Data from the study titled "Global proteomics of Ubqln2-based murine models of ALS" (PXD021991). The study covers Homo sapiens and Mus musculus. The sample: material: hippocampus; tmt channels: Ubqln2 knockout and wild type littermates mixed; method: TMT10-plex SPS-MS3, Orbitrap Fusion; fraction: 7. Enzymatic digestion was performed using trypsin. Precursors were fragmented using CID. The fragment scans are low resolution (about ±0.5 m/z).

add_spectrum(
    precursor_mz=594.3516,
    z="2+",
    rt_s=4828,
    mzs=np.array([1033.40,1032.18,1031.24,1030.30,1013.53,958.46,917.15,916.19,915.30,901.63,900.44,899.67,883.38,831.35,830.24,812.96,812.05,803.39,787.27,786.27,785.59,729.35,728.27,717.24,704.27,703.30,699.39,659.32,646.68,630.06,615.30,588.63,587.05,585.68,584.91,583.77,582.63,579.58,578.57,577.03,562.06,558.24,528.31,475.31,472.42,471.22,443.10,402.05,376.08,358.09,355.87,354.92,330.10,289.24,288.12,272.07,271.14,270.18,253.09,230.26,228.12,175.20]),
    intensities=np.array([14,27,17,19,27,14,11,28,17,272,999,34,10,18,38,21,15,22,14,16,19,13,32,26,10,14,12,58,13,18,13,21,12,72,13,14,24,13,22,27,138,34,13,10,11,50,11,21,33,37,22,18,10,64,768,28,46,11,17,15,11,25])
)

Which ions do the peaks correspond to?
y1 175.20; y2 288.12; y7 717.24; y8 830.24; b1 358.09; b2 471.22; b3 558.24; b5 728.27; b7 900.44; b8 1013.53; y2-NH3 271.14; b5 isotope 729.35; y8 isotope 831.35; b7 isotope 901.63

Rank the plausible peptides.
1) [TMT6plex]-QLSGLGDLR (very high, 99%)

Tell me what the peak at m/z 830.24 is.
That peak, m/z 830.24, is y8: the last 8 residues (LSGLGDLR), charge 1+.

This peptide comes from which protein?
Protein FAM81A (FAM81A, Q8TBF8, Homo sapiens), residues 125 to 133; number of other genes with the same peptide: 1.

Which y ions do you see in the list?
y1, y2, y7 and y8.